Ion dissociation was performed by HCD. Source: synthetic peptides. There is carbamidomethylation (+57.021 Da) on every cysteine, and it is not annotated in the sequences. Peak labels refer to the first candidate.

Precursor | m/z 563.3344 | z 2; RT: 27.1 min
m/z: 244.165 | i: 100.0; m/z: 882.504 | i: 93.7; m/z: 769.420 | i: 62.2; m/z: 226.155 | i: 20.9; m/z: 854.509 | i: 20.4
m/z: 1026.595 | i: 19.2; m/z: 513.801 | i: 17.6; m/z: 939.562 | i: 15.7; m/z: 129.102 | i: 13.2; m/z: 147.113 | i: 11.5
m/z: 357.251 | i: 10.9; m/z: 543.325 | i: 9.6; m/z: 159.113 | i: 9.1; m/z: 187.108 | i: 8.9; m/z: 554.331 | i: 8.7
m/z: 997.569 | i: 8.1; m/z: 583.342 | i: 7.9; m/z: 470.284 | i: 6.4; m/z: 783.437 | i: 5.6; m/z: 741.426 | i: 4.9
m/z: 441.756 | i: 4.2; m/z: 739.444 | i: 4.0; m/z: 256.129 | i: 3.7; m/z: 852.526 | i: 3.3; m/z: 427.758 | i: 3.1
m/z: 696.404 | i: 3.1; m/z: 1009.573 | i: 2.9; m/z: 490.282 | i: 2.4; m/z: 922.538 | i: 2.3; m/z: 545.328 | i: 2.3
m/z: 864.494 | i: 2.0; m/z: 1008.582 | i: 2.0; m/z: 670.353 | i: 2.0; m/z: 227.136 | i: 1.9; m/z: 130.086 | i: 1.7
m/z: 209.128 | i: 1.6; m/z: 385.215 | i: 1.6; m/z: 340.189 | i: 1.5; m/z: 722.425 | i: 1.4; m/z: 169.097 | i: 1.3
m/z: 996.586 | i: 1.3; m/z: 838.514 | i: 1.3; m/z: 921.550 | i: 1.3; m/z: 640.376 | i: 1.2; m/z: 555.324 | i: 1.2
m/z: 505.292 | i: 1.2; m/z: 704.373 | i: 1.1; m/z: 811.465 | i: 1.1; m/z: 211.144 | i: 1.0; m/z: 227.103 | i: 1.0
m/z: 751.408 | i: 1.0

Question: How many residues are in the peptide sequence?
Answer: 10 residues.

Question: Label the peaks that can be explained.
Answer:
| m/z | ion |
|---|---|
| 147.113 | y1 |
| 244.165 | y2 |
| 357.251 | y3 |
| 583.342 | y5 |
| 739.444 | y6 |
| 852.526 | y7 |
| 939.562 | y8 |
| 470.284 | y8^2 |
| 1026.595 | y9 |
| 513.801 | y9^2 |
| 187.108 | b2 |
| 543.325 | b5 |
| 640.376 | b6 |
| 769.420 | b7 |
| 385.215 | b7^2 |
| 882.504 | b8 |
| 441.756 | b8^2 |
| 490.282 | b9^2 |
| 129.102 | y1-18 |
| 130.086 | y1-17 |
| 226.155 | y2-18 |
| 227.136 | y2-17 |
| 722.425 | y6-17 |
| 921.550 | y8-18 |
| 922.538 | y8-17 |
| 1008.582 | y9-18 |
| 1009.573 | y9-17 |
| 505.292 | y9-17^2 |
| 169.097 | b2-18 |
| 256.129 | b3-18 |
| 751.408 | b7-18 |
| 864.494 | b8-18 |
| 159.113 | a2 |
| 741.426 | a7 |
| 854.509 | a8 |
| 554.331 | precursor-18^2 |
| 211.144 | int(LP) |
| 227.103 | int(PE) |
| 340.189 | int(PEL) |

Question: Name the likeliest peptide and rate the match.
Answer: VSSLRPELPK
Probability: 0.99
Alternatives: none

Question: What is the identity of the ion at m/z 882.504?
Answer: The ion observed at m/z 882.504 is b8. It represents the first 8 residues (VSSLRPEL), charge 1+.

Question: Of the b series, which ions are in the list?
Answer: b2, b5, b6, b7, b8 and b9.

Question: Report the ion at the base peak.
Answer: The m/z 244.165 peak is y2, meaning the last 2 residues (PK), charge 1+.

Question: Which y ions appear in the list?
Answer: y1, y2, y3, y5, y6, y7, y8 and y9.